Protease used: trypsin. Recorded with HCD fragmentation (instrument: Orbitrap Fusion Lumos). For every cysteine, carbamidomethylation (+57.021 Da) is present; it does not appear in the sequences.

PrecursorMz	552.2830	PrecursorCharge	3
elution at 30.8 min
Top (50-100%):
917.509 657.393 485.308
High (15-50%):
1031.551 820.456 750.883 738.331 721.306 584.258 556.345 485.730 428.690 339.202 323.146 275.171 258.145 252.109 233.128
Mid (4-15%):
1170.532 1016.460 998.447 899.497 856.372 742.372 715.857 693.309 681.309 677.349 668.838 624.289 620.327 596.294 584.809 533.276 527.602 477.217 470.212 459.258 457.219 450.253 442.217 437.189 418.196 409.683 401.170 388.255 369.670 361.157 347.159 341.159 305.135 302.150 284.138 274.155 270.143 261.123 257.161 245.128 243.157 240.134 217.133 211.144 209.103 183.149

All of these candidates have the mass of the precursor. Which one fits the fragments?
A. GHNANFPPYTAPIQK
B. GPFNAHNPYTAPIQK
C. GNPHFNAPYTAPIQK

B, GPFNAHNPYTAPIQK.

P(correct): 99%
Assignments:
m/z 485.308: y4
m/z 657.393: y6
m/z 917.509: y8
m/z 750.883: y13^2
m/z 556.345: y5
m/z 738.331: b7
m/z 275.171: y2
m/z 258.145: y2-NH3
m/z 339.202: int. PIQ
m/z 721.306: b7-NH3
m/z 1031.551: y9
m/z 820.456: y7
m/z 252.109: int. HN
m/z 233.128: int. PY-CO
m/z 323.146: int. NAH
m/z 257.161: y2-H2O
m/z 677.349: y12^2
m/z 459.258: y8^2
m/z 437.189: int. NAHN
m/z 209.103: int. AH
m/z 369.670: b7^2
m/z 624.289: b6
m/z 409.683: b8-NH3^2
m/z 211.144: int. PI
m/z 742.372: y13-NH3^2
m/z 183.149: int. PI-CO
m/z 584.809: y10^2
m/z 243.157: y4^2
m/z 899.497: y8-H2O
m/z 217.133: int. PF-CO
m/z 470.212: int. FNAH
m/z 302.150: b3
m/z 998.447: b9
m/z 450.253: y8-H2O^2
m/z 681.309: int. PFNAHN
m/z 388.255: y3
m/z 245.128: int. PF
m/z 533.276: y14^3
m/z 284.138: b3-H2O
m/z 261.123: int. PY
m/z 620.327: y11^2
m/z 361.157: b7-NH3^2
m/z 418.196: b8^2
m/z 270.143: int. TAP
m/z 1170.532: b11
m/z 596.294: a6
m/z 274.155: a3
m/z 668.838: y12-NH3^2